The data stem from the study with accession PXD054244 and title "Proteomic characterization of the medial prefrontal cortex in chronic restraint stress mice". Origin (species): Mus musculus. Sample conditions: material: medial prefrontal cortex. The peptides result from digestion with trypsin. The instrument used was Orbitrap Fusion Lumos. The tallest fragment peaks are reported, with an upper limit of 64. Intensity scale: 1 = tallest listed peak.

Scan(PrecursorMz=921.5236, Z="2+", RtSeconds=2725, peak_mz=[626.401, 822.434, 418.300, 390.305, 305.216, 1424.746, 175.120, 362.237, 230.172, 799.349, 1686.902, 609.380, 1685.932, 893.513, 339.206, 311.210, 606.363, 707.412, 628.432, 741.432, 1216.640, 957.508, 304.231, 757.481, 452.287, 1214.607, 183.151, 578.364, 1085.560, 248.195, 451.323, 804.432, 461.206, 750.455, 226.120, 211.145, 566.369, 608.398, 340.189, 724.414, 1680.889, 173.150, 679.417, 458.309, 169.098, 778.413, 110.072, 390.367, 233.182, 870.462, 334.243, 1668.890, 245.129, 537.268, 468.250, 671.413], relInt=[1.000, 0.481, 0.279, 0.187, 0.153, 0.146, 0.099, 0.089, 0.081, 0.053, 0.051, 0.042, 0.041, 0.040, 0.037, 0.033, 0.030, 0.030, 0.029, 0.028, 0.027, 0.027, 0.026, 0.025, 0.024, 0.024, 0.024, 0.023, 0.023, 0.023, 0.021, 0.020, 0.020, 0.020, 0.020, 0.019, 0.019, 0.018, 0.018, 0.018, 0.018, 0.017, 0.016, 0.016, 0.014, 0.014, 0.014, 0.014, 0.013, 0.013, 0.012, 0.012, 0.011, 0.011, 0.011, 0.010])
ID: [TMTpro]-LPLEQSEDPAGLIR
Conf.: 0.99
Close rivals: n/a
Modified residues: a TMTpro tag on the N-terminus
Formula: C75[13C]7H137N19[15N]2O26
Calculated monoisotopic mass: 1841.0219 Da
Precursor mass error: +5.8 ppm
Bond coverage: 9 of 13
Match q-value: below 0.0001
Taxon: Mus musculus
Precursor neutral mass: 1841.033 Da
Order not shown by the fragments: P2-L3, P9-A10, G11-I13
Explained peaks: 169.098 = int. PA, 175.120 = y1, 183.151 = int. PL-CO, 211.145 = int. PL, 226.120 = int. PAG, 305.216 = cleaved tag, 339.206 = int. PAGL, 340.189 = int. PLE, 390.305 = a1, 418.300 = b1, 452.287 = int. PAGLI, 458.309 = y4, 468.250 = int. PLEQ, 609.380 = y6-NH3, 626.401 = y6, 628.432 = b3, 741.432 = y7, 757.481 = b4, 870.462 = y8, 957.508 = y9, 1085.560 = y10, 1214.607 = y11, 1216.640 = b8, 1424.746 = y13